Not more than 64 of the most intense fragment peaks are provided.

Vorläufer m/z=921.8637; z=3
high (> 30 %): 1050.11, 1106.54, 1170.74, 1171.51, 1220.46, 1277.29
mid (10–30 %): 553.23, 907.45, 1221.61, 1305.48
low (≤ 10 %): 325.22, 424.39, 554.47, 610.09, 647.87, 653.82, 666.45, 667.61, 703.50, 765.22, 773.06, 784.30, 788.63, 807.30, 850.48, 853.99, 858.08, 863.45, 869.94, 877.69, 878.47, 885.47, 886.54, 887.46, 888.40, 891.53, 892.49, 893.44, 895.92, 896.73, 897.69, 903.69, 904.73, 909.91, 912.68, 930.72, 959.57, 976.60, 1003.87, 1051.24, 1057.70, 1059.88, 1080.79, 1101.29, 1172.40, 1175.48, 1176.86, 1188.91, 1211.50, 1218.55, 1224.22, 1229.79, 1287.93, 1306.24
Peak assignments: 1220.46 (y22 2+), 1106.54 (y20 2+ or b10), 1170.74 (y21 2+), 553.23 (b5), 1305.48 (y24 2+), 325.22 (b3), 424.39 (b4), 703.50 (y7), 666.45 (b6), 959.57 (b9-H2O), 912.68 (y9-H2O), 1080.79 (b19 2+), 765.22 (y14 2+), 930.72 (y9), 667.61 (b6 isotope), 788.63 (b14 2+), 1287.93 (y12)
Hits:
- [Carbamidomethyl]-PGIVELPTLEELKVEEVKVSSAVLK: 0.75
- none of these: 0.25

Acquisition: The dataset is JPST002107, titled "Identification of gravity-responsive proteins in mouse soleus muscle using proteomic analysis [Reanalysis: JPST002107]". Sample: Mus musculus. Experimental condition: strain: C57BL/6J; material: soleus muscle; treatment: hindlimb unloading. Protein digestion was performed with trypsin. Instrument of acquisition: LTQ Orbitrap Elite. Fragment m/z values are accurate only to about 0.5.